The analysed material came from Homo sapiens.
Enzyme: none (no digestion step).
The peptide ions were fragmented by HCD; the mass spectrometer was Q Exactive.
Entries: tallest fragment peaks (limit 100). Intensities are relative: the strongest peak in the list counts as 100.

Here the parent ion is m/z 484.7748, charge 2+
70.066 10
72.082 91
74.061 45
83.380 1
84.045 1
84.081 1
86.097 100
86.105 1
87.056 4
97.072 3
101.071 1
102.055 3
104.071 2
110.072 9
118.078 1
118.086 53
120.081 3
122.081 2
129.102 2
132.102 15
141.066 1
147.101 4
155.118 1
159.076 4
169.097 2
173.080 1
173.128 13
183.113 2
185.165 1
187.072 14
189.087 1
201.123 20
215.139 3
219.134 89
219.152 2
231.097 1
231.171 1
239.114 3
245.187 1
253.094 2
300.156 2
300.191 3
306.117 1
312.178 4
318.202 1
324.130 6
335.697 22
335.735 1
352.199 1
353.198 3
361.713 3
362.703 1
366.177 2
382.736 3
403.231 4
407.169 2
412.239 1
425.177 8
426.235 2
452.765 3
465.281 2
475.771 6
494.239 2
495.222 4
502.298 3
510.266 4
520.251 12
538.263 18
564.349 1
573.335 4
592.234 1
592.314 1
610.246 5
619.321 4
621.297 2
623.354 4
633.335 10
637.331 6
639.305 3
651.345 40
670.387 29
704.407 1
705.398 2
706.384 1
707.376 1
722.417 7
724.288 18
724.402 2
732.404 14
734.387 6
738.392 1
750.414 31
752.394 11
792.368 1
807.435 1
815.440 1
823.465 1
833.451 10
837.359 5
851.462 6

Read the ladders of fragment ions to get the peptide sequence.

The precursor sits at m/z 484.7748 with charge 2+, so the neutral mass is 967.535 Da.

y series, read from the C-terminus, beginning at water plus a proton (19.018):
y1 118.086: +99.068 = V
y2 219.134: +101.048 = T
y3 318.202: +99.068 = V
How far from the last y ion to MH+? 650.34 = a stretch that the mass alone does not identify

The b series goes from the N-terminus, and its starting value is a proton (1.007):
b ion 187.072: +186.065 = a gap that fits W, or A + D, or E + G (order open)
b ion 324.130: +137.058 = H
b ion 425.177: +101.047 = T
b ion 538.263: +113.086 = L/I
b ion 651.345: +113.082 = L/I
b ion 750.414: +99.069 = V
b ion 851.462: +101.048 = T
Whole peptide (MH+, less water) minus the last b ion: 99.07 = V

That gives [gap 186.065]HTLLVTV; these steps do not settle the rest. I and L are not distinguished.

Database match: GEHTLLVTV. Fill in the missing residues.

GE accounts for the 186.065 gap (calc. 186.064).
Its calculated mass is 967.534 Da, and the precursor gives 967.535.

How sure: 99%
Peak identities: y1 118.086; y2 219.134; y3 318.202; b2 187.072; b3 324.130; b4 425.177; b5 538.263; b6 651.345; b7 750.414; b8 851.462; b8^2 426.235; y2-H2O 201.123; y3-H2O 300.191; y7-H2O^2 382.736; b3-H2O 306.117; b4-H2O 407.169; b5-H2O 520.251; b6-H2O 633.335; b7-H2O 732.404; b8-H2O 833.451; a2 159.076; a5 510.266; a6 623.354; a7 722.417; a8 823.465; p-H2O^2 475.771; int. TL 215.139; int. HT 239.114; int. HTL 352.199; int. HTLL 465.281; immonium V 72.082; immonium T 74.061; immonium E-H2O 84.045; immonium L/I 86.097; immonium E 102.055; immonium H 110.072